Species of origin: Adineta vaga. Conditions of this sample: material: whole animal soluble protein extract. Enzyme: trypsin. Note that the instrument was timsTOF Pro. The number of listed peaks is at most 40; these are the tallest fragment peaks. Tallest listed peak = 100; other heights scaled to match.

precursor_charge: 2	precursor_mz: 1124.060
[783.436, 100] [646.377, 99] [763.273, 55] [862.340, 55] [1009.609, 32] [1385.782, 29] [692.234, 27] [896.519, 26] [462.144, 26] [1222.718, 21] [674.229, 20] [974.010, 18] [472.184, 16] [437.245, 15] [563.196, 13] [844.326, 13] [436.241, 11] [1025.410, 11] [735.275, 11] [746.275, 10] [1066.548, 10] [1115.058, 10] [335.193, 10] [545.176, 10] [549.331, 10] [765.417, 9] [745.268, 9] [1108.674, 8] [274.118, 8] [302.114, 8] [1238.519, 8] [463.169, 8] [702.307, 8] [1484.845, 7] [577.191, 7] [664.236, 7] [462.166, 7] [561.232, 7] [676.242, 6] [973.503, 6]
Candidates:
* DWC[Carbamidomethyl]TEAVYNVLIHPITTSK: 0.99
Modifications: carbamidomethylation on C3
Molecular formula: C101H155N25O31S
Backbone bonds with an ion: 16 of 18
Residues the ladder does not order: T17-K19
Explained peaks:
* 783.436 = y7
* 646.377 = y6
* 763.273 = b6
* 862.340 = b7
* 1009.609 = y9
* 1385.782 = y12
* 692.234 = b5
* 896.519 = y8
* 462.144 = b3
* 1222.718 = y11
* 674.229 = b5-H2O
* 563.196 = b4
* 844.326 = b7-H2O
* 436.241 = y4
* 1025.410 = b8
* 735.275 = a6
* 1066.548 = y18++
* 1115.058 = parent-H2O++
* 335.193 = y3
* 545.176 = b4-H2O
* 549.331 = y5
* 745.268 = b6-H2O
* 1108.674 = y10
* 274.118 = a2
* 302.114 = b2
* 1238.519 = b10
* 1484.845 = y13
* 664.236 = a5
* 462.166 = internal C[Carbamidomethyl]TEA
* 973.503 = y17++